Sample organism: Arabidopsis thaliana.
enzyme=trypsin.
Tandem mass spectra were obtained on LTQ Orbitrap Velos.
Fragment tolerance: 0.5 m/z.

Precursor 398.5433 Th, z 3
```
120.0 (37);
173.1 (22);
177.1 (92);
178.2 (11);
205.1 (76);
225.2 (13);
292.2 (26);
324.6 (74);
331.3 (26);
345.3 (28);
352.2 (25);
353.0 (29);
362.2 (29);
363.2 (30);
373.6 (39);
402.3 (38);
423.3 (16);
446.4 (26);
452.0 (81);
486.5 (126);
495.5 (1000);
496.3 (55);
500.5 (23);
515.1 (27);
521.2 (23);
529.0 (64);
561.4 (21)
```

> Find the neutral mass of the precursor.
1192.608 Da. Working: subtract the proton mass 1.00728 from the m/z, then multiply by 3.

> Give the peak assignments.
y3 at 331.3; y4 at 446.4; y5 at 561.4; y6²⁺ at 345.3; y7²⁺ at 402.3; y8²⁺ at 452.0; y9²⁺ at 495.5; b2 at 205.1; b3 at 292.2; y9-H2O²⁺ at 486.5; a2 at 177.1; Imm-F at 120.0

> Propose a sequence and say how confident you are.
GFSVNKDDIAK (confidence 99%)

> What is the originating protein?
Transcription elongation factor SPT6 homolog (SPT6, A8MS85), residues 318 to 328; the same sequence is also encoded elsewhere (other genes: 4).